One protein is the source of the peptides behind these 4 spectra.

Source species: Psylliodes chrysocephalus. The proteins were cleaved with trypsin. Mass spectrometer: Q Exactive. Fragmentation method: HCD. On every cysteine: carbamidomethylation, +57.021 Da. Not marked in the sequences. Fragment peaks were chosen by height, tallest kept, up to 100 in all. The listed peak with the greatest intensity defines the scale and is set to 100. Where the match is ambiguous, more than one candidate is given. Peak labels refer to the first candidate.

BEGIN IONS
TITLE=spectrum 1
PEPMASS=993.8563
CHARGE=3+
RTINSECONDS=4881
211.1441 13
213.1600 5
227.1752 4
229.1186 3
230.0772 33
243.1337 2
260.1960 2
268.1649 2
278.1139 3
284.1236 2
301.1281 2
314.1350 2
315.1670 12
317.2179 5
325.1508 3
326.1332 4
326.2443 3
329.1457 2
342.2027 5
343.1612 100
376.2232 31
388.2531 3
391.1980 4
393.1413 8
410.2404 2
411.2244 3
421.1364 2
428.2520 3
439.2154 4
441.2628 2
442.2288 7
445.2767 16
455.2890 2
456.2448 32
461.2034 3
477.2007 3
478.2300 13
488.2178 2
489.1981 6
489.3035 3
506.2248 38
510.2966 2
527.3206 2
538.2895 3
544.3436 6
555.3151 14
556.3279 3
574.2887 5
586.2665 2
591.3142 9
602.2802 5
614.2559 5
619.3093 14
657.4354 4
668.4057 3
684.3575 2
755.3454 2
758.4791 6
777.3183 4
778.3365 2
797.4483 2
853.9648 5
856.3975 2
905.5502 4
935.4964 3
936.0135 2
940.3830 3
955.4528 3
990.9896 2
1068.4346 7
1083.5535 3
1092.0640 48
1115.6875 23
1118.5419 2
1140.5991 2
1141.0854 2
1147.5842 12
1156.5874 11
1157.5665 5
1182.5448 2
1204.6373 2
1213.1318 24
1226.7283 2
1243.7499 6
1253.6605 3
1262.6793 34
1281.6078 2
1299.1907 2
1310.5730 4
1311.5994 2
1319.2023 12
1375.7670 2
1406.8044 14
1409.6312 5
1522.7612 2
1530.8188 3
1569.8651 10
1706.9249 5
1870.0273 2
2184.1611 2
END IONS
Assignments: y2 +IK (260.1960), y3 +G (317.2179), y4 +A (388.2531), y5 +G (445.2767), y6 +V (544.3436), y7 +L (657.4354), y8 +T (758.4791), y9 +F (905.5502), y11 +PL (1115.6875), y12 +Q (1243.7499), y13 +Y (1406.8044), y14 +Y (1569.8651), y15 +H (1706.9249), y15++ (853.9648), y16++ +Y (935.4964), y19++ +PSE (1092.0640), y20++ +E (1156.5874), y21++ +L (1213.1318), y22++ +V (1262.6793), y23++ +I (1319.2023), y24++ +L (1375.7670), b2 +ND (230.0772), b3 +L (343.1612), b4 +I (456.2448), b5 +V (555.3151), b6 +L (668.4057), b7 +E (797.4483), y5-NH3 (428.2520), y6-NH3 (527.3206), y12-NH3 (1226.7283), y19-NH3++ (1083.5535), y20-H2O++ (1147.5842), y22-H2O++ (1253.6605), b3-H2O (325.1508), b3-NH3 (326.1332), b4-NH3 (439.2154), b5-NH3 (538.2895), a3 (315.1670), int(PL) (211.1441), int(IV) (213.1600), int(LI) (227.1752), int(DL) (229.1186), int(LE) (243.1337), int(YH) (301.1281), int(EPS) (314.1350), int(LIV) (326.2443), int(DLI) (342.2027), int(IVLE) (455.2890), int(PSEY) (477.2007), int(PSEYH) (614.2559), int(PSEYHY) (777.3183)
Peptide matches:
1) NDLIVLEPSEYHYYQPLFTLVGAGIK (99%)

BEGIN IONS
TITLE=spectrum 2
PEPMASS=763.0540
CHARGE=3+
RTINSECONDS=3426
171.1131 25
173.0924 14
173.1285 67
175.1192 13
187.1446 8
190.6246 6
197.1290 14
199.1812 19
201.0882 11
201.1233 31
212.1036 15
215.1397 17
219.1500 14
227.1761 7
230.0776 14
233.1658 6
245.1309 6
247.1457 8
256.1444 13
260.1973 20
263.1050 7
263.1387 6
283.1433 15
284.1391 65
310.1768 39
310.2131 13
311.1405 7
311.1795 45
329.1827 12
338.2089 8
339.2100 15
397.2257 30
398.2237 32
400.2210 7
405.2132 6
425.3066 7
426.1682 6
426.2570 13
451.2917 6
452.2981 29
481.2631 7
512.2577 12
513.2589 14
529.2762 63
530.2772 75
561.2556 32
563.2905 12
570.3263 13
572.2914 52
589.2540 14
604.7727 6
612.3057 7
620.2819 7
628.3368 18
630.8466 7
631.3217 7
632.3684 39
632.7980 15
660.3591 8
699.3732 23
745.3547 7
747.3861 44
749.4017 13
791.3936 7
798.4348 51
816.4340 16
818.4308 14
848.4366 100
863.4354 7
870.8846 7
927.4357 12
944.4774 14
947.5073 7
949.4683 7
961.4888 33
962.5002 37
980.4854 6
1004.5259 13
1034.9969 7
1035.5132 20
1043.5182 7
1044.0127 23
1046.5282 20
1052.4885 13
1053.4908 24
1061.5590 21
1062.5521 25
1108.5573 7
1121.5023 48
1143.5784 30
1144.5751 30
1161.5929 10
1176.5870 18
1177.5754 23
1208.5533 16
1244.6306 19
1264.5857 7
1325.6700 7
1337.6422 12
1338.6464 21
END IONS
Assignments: y6 (660.3591), y7 +S (747.3861), y8 +A (818.4308), y9 +M (949.4683), y10 +P (1046.5282), y11 +P (1143.5784), y11++ (572.2914), y12 +T (1244.6306), y19++ (1044.0127), b2 +TV (201.1233), b3 +Q (329.1827), b5 +FS (563.2905), b8 +MLH (944.4774), b9 +V (1043.5182), b10 +T (1144.5751), b17++ (927.4357), y13-H2O (1325.6700), y19-H2O++ (1034.9969), y19-NH3++ (1035.5132), b9-H2O++ (513.2589), b11-H2O++ (612.3057), a2 (173.1285), int(MLHV) (481.2631)
Peptide matches:
1) TVQFSMLHVTPPMASPESLSK (99%)

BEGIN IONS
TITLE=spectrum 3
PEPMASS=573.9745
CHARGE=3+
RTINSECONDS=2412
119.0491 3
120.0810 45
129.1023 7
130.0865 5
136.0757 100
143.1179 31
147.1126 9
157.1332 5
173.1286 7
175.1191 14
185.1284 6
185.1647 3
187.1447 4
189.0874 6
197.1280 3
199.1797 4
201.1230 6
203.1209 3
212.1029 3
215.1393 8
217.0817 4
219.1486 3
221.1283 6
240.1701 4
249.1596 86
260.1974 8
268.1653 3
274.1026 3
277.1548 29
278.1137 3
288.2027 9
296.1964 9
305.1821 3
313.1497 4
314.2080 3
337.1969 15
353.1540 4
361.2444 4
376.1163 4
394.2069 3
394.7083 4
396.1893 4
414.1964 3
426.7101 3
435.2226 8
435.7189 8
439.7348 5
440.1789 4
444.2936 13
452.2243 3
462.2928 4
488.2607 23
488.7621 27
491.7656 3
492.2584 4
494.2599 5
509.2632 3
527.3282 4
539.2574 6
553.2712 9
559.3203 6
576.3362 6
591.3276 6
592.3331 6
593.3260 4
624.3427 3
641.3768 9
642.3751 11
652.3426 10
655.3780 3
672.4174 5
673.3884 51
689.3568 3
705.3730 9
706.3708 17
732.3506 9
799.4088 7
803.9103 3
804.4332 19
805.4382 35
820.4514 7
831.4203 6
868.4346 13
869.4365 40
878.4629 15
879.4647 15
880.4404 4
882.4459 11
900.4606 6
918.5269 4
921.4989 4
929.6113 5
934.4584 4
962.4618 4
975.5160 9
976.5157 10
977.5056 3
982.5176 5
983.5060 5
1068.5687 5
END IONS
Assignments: y1 +K (147.1126), y2 +L (260.1974), y3 +T (361.2444), y4 +T (462.2928), y5 +N (576.3362), y6 +P (673.3884), y6++ (337.1969), y7 +F (820.4514), y8 +T (921.4989), y9 +F (1068.5687), y15++ (803.9103), b2 +LS (201.1230), b6 (553.2712), b7 +V (652.3426), b8 +F (799.4088), b9 +T (900.4606), y1-H2O (129.1023), y1-NH3 (130.0865), y6-H2O (655.3780), b9-H2O (882.4459), a2 (173.1286), a7 (624.3427), int(PNT) (313.1497), int(SGHA) (353.1540), int(FTF) (396.1893), int(PNTT) (414.1964), imm F (120.0810)
Peptide matches:
1) LSSGHAVFTFPNTTLK (99%)

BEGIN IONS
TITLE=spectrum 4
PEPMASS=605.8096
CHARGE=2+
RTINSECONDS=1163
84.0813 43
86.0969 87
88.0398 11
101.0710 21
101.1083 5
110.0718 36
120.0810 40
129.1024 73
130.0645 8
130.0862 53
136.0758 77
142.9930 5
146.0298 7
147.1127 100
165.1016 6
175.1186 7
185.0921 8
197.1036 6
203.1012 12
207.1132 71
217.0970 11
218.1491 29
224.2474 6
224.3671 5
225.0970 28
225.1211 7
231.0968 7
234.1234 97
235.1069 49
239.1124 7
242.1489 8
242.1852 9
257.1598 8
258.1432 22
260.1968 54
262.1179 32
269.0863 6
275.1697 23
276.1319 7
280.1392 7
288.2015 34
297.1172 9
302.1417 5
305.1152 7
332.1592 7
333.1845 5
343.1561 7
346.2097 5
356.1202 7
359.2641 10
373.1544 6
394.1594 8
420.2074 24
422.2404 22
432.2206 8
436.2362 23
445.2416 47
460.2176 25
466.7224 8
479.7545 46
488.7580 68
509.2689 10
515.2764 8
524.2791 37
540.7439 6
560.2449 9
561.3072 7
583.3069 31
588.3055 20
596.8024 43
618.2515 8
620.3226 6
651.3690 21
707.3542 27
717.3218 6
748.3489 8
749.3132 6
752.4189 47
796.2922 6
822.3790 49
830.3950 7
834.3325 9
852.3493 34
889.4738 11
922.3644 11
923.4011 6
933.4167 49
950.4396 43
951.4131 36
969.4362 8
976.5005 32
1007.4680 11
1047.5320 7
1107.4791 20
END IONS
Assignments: y1 +K (147.1127), y2 +L (260.1968), y3 +V (359.2641), y5 +YE (651.3690), y6 +T (752.4189), y7 +H (889.4738), y7++ (445.2416), y8 +S (976.5005), y8++ (488.7580), y9 +A (1047.5320), y9++ (524.2791), b2 +YA (235.1069), b5 +SHT (560.2449), b7 +YE (852.3493), b8 +V (951.4131), y1-H2O (129.1024), y1-NH3 (130.0862), y2-H2O (242.1852), y7-H2O++ (436.2362), y8-H2O++ (479.7545), y9-H2O++ (515.2764), b2-H2O (217.0970), b7-H2O (834.3325), b8-H2O (933.4167), a2 (207.1132), prec-H2O++ (596.8024), int(SH-CO) (197.1036), int(SH) (225.0970), int(HT) (239.1124), int(TYE) (394.1594), imm K-NH3 (84.0813), imm L/I (86.0969), imm K (101.1083), imm H (110.0718), imm Y (136.0758)
Peptide matches:
1) YASHTYEVLK (99%)

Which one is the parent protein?
Sulfide:quinone oxidoreductase, mitochondrial (PSYICH_LOCUS2567, A0A9P0CJX7).

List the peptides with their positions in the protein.
NDLIVLEPSEYHYYQPLFTLVGAGIK (54-79), YASHTYEVLK (160-169), LSSGHAVFTFPNTTLK (171-186), TVQFSMLHVTPPMASPESLSK (272-292).

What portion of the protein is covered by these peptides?
73 of its 440 residues (17%).